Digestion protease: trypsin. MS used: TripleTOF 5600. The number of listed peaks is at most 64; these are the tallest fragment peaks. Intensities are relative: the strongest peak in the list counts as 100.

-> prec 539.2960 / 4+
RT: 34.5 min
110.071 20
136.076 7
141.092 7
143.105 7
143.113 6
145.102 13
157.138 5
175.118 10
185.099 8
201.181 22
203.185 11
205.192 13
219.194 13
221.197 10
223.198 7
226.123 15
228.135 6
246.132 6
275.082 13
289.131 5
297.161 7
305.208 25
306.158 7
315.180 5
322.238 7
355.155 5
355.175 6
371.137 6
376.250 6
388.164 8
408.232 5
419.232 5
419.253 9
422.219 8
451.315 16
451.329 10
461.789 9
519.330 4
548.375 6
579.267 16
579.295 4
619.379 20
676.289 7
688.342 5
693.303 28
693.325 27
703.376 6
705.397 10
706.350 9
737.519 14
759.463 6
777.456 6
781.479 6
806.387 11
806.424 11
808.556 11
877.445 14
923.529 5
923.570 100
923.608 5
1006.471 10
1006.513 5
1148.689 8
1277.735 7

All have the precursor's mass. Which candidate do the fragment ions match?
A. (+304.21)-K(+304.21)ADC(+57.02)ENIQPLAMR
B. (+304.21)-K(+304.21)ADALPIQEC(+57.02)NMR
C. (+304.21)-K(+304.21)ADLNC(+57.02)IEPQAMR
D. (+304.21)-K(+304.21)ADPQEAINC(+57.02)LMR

Option D.

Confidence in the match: 0.99
Annotated peaks: y(1) 175.118, y(2) 306.158, y(4) 579.267, y(5) 693.325, y(6) 806.387, y(7) 877.445, y(8) 1006.471, b(1) 737.519, b(2) 808.556, b(3) 923.570, b(5) 1148.689, b(6) 1277.735, y(2)-NH3 289.131, y(5)-NH3 676.289, internal INC(+57.02) 388.164